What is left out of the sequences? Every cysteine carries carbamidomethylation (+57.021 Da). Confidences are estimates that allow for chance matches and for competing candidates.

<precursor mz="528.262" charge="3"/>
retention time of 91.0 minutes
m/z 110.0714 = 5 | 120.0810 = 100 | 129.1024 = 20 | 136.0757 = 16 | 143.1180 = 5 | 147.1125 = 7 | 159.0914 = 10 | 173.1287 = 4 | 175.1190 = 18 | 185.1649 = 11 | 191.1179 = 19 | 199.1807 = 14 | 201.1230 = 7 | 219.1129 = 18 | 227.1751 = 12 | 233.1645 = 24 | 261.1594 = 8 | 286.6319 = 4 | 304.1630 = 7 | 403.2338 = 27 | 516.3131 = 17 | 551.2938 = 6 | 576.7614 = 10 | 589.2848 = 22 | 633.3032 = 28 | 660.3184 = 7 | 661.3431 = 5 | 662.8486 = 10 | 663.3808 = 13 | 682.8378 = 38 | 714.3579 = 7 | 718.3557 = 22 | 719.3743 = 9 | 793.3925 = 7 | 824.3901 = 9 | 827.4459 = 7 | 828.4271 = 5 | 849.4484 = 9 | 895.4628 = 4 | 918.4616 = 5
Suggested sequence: FAVLQENVAWGNGR, carrying a sodium ion in place of a proton (+21.982 Da) at an undetermined site, strong, 90%
Source protein: IgGFc-binding protein (FCGBP, Q9Y6R7)
Organism: Homo sapiens
Observed mass: 1581.764 Da
Peak identities:
m/z 110.0714 = 5 ? | 120.0810 = 100 immonium F | 129.1024 = 20 ? | 136.0757 = 16 ? | 143.1180 = 5 ? | 147.1125 = 7 ? | 159.0914 = 10 immonium W | 173.1287 = 4 ? | 175.1190 = 18 y1 | 185.1649 = 11 ? | 191.1179 = 19 a2 | 199.1807 = 14 ? | 201.1230 = 7 ? | 219.1129 = 18 b2 | 227.1751 = 12 ? | 233.1645 = 24 ? | 261.1594 = 8 ? | 286.6319 = 4 y5-NH3²⁺ | 304.1630 = 7 ? | 403.2338 = 27 ? | 516.3131 = 17 ? | 551.2938 = 6 ? | 576.7614 = 10 y10²⁺ | 589.2848 = 22 y5 | 633.3032 = 28 y11²⁺ | 660.3184 = 7 y6 | 661.3431 = 5 ? | 662.8486 = 10 ? | 663.3808 = 13 ? | 682.8378 = 38 y12²⁺ | 714.3579 = 7 ? | 718.3557 = 22 y13²⁺ | 719.3743 = 9 ? | 793.3925 = 7 ? | 824.3901 = 9 b7 | 827.4459 = 7 ? | 828.4271 = 5 ? | 849.4484 = 9 ? | 895.4628 = 4 ? | 918.4616 = 5 ?

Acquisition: Digest: trypsin.